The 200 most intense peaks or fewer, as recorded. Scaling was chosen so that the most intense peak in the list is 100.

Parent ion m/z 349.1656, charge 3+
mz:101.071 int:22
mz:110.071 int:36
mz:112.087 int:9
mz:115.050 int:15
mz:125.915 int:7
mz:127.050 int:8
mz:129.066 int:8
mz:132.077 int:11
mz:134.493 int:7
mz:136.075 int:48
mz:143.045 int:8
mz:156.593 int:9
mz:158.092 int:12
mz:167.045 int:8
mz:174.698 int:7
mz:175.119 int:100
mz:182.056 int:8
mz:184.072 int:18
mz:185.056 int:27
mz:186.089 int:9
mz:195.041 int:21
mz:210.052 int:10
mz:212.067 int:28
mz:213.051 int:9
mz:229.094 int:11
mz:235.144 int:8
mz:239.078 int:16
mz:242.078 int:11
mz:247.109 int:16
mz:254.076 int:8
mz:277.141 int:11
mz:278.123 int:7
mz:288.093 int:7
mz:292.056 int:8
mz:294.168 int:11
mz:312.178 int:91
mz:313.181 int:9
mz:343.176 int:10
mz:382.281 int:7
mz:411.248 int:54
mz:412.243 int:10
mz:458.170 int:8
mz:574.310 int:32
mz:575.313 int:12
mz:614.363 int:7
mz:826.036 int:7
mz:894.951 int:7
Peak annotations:
175.119,y_1
312.178,y_2
156.593,y_2++
411.248,y_3
574.310,y_4
158.092,y_1-NH3
294.168,y_2-H2O
343.176,y_5-NH3++
212.067,b_2-H2O
213.051,b_2-NH3
115.050,internal GG
186.089,internal GQ
229.094,internal NGG
101.071,imm. Q
110.071,imm. H
112.087,imm. R-NH3
136.075,imm. Y
313.181,y_2 isotope
575.313,y_4 isotope
Candidate sequences:
* DNGGQYVHR [almost certain, 98%]
Formula: C43H64N16O15
Precursor error: +1.2 ppm
Intensity explained: 65%
Backbone bonds with an ion: 4 of 8
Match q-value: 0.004
Protein's organism: Methanocaldococcus jannaschii
Cleavage: one end was not made by the enzyme

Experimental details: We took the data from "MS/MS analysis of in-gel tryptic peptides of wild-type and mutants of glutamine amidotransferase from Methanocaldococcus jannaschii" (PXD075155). The origin of the sample is Methanocaldococcus jannaschii. Purified protein run on 12% SDS-PAGE, band cut out, reduced with DTT, in-gel trypsin digestion, C18 desalting; nanoLC (PepMap C18, 25 cm) Q Exactive HF, positive mode, data-dependent top-15 HCD MS/MS. The sample: material: purified recombinant glutamine amidotransferase, in-gel tryptic peptides; genotype: D110N substitution. The proteins underwent trypsin digestion. The mass spectrometer was Q Exactive HF.